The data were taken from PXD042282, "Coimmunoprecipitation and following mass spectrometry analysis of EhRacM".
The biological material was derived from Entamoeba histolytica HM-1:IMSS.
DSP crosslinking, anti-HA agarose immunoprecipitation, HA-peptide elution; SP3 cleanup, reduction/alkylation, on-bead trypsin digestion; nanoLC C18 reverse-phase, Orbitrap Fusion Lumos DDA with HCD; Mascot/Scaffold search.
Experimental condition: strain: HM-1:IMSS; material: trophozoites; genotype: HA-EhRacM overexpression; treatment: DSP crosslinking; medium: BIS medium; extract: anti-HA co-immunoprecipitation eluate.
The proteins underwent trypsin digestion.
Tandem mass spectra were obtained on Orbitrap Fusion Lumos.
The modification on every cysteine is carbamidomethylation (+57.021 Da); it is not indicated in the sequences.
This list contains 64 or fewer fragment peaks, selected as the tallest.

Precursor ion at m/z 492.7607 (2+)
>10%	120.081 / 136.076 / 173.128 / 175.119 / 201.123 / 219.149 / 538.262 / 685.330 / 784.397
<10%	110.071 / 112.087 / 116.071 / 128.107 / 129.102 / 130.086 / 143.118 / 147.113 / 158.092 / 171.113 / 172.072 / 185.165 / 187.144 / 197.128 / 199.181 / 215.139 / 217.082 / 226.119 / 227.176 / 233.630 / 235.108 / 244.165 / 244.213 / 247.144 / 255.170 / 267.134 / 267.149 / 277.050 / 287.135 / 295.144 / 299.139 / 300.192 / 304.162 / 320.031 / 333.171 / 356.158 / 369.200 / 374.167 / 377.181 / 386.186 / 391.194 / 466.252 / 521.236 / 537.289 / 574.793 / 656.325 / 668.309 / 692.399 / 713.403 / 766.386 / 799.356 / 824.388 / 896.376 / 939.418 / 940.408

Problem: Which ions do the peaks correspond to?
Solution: 173.13 (a2), 784.40 (y6), 685.33 (y5), 201.12 (b2), 538.26 (y4), 120.08 (F immonium), 175.12 (y1), 219.15 (int. VF-CO), 391.19 (y3), 300.19 (b3), 247.14 (int. VF), 374.17 (y3-NH3), 267.15 (int. FF-CO), 521.24 (y4-NH3), 217.08 (int. SE), 158.09 (y1-NH3), 668.31 (y5-NH3), 766.39 (y6-H2O), 287.14 (y2-NH3), 295.14 (int. FF), 304.16 (y2), 112.09 (R-NH3 immonium), 235.11 (int. FS)

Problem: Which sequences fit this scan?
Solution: SIVFFSER [99%]

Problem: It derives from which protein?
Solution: Uncharacterized protein (EHI_135020, C4M0Y9), residues 101 to 108.

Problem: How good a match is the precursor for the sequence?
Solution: m/z calculated: 492.7611. Resulting error: -0.8 ppm.

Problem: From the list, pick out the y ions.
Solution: y1, y2, y3, y4, y5 and y6.

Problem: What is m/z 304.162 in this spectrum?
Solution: The ion y2 accounts for m/z 304.162: the last 2 residues (ER), charge 1+.